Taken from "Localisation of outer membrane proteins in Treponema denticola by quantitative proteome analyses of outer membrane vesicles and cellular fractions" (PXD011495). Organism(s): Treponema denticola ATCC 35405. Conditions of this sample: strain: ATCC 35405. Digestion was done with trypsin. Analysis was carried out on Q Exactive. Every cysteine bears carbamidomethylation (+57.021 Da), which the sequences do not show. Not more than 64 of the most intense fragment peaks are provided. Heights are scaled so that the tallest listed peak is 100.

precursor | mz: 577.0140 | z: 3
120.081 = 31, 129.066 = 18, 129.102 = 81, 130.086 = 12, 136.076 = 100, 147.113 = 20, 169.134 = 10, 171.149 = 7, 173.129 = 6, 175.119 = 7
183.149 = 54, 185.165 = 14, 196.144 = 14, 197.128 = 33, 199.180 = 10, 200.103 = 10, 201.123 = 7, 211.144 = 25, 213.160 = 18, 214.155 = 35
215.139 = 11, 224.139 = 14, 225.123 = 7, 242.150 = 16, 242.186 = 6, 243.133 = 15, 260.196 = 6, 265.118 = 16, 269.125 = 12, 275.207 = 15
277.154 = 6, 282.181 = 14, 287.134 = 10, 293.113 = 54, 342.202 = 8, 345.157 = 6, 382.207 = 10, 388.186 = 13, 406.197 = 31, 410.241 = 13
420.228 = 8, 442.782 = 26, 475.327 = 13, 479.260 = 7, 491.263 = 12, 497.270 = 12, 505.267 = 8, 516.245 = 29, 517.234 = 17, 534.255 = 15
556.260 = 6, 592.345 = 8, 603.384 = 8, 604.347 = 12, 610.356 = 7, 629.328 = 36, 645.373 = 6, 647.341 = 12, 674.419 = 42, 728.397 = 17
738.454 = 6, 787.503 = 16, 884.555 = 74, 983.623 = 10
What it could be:
- QIYELVVPIAQSLKK 99%
Modifications: none; Backbone bonds with an ion: 11 of 14; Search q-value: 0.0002; Protein: Oligoendopeptidase F, putative (TDE_2738, Q73J38); Protein's organism: Treponema denticola; Precursor neutral mass: 1728.020 Da
Matched peaks: 129.102 [y1-H2O]; 130.086 [y1-NH3]; 136.076 [Imm-Y]; 147.113 [y1]; 169.134 [VP-CO internal]; 173.129 [SL-CO internal]; 183.149 [PI-CO internal]; 185.165 [LV-CO internal]; 197.128 [VP internal]; 200.103 [AQ internal]; 201.123 [SL internal]; 211.144 [PI internal]; 213.160 [LV internal]; 214.155 [a2]; 215.139 [EL-CO internal]; 224.139 [b2-H2O]; 225.123 [b2-NH3]; 242.150 [b2]; 242.186 [LK internal]; 243.133 [EL internal]; 265.118 [YE-CO internal]; 269.125 [AQS-H2O internal]; 275.207 [y2]; 277.154 [IY internal]; 282.181 [PIA internal]; 287.134 [AQS internal]; 293.113 [YE internal]; 342.202 [ELV internal]; 388.186 [b3-NH3]; 406.197 [IYE internal]; 410.241 [PIAQ internal]; 442.782 [y8^2]; 475.327 [y4]; 497.270 [PIAQS internal]; 505.267 [YELV internal]; 516.245 [b4-H2O]; 517.234 [b4-NH3]; 534.255 [b4]; 603.384 [y5]; 610.356 [PIAQSL internal]; 629.328 [b5-H2O]; 647.341 [b5]; 674.419 [y6]; 728.397 [b6-H2O]; 787.503 [y7]; 884.555 [y8]; 983.623 [y9]